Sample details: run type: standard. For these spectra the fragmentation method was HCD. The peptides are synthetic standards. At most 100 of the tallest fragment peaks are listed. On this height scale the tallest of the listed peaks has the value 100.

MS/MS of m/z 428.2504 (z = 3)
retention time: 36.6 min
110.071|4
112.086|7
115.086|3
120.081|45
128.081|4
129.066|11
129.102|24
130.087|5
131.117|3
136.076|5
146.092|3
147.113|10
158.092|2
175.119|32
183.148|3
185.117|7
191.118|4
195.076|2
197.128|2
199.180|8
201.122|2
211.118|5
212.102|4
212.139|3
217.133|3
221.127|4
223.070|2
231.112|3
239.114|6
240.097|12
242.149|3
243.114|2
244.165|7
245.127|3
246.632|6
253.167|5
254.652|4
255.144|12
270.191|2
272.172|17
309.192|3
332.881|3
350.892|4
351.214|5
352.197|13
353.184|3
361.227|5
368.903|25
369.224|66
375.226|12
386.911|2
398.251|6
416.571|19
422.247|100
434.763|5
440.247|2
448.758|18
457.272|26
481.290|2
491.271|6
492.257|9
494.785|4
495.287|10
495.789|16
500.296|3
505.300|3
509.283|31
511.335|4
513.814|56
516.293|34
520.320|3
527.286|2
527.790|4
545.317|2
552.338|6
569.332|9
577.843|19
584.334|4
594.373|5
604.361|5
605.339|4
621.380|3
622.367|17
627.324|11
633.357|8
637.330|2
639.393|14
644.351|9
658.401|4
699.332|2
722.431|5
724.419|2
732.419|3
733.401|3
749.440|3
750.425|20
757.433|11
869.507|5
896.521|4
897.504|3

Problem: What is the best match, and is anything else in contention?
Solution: QQLRLQFPPR (0.99)

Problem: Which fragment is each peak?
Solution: 112.086 (imm(R-NH3)); 120.081 (imm(F)); 158.092 (y1-NH3); 175.119 (y1); 185.117 (y3^2); 217.133 (FP-CO internal); 239.114 (b2-H2O); 240.097 (b2-NH3); 242.149 (QL internal); 245.127 (FP internal); 254.652 (b4-H2O^2); 255.144 (y2-NH3); 270.191 (LR internal); 272.172 (y2); 351.214 (y3-H2O); 352.197 (b3-H2O); 353.184 (b3-NH3); 369.224 (y3); 375.226 (b6-H2O^2); 398.251 (QLR internal); 422.247 (precursor-H2O^3); 448.758 (b7-H2O^2); 457.272 (y7^2); 505.300 (y8-NH3^2); 509.283 (b4-NH3); 511.335 (QLRL internal); 513.814 (y8^2); 516.293 (y4); 545.317 (RLQF internal); 569.332 (y9-NH3^2); 577.843 (y9^2); 621.380 (b5-H2O); 622.367 (b5-NH3); 627.324 (y5-NH3); 639.393 (b5); 644.351 (y5); 749.440 (b6-H2O); 750.425 (b6-NH3); 757.433 (y6)

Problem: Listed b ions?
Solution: b5.

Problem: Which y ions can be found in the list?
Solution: y1, y2, y3, y4, y5, y6, y7, y8 and y9.

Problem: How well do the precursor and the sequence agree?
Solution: The mass error is -0.9 ppm, as the calculated m/z is 428.2508.

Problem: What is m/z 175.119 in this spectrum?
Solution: Peak at m/z 175.119, assigned y1: the last residue (R), charge 1+.